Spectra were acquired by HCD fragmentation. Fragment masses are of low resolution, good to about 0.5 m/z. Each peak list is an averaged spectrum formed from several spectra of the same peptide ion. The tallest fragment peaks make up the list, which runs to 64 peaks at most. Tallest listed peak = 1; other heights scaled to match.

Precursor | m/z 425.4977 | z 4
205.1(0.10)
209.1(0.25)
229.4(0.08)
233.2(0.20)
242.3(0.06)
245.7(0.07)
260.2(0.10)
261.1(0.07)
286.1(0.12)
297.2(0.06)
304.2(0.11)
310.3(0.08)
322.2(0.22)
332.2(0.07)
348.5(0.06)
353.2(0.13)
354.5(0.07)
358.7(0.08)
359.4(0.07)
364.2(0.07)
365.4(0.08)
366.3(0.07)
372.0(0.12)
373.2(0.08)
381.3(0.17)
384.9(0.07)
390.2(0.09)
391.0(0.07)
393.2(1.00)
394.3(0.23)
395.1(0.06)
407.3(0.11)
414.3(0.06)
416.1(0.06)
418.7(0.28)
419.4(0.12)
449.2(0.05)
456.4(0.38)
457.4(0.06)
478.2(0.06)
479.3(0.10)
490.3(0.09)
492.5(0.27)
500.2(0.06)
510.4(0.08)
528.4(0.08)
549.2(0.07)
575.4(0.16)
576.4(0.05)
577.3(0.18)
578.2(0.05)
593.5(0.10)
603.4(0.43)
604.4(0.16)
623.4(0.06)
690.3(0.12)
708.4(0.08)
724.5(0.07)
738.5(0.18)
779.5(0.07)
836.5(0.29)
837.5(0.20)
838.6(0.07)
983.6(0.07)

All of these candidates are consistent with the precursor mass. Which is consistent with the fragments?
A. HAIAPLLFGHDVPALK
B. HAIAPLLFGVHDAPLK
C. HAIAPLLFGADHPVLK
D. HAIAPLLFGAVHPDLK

C, peptide HAIAPLLFGADHPVLK. Series b and y, matched ions: 18 for A, 17 for B, 22 for C and 18 for D.

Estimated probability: 99%
What each peak is: 209.1 b2 | 242.3 y2-H2O | 245.7 b5^2+ | 260.2 y2 | 304.2 b3-H2O | 322.2 b3 | 359.4 y3 | 393.2 b4 | 394.3 b4 M+1 | 418.7 y8^2+ | 456.4 y4 | 457.4 y4 M+1 | 490.3 b5 | 492.5 y9^2+ | 575.4 y5-H2O or a6 | 593.5 y5 | 603.4 b6 | 604.4 b6 M+1 | 690.3 y6-H2O | 708.4 y6 | 779.5 y7 | 836.5 y8 | 837.5 y8 M+1 | 983.6 y9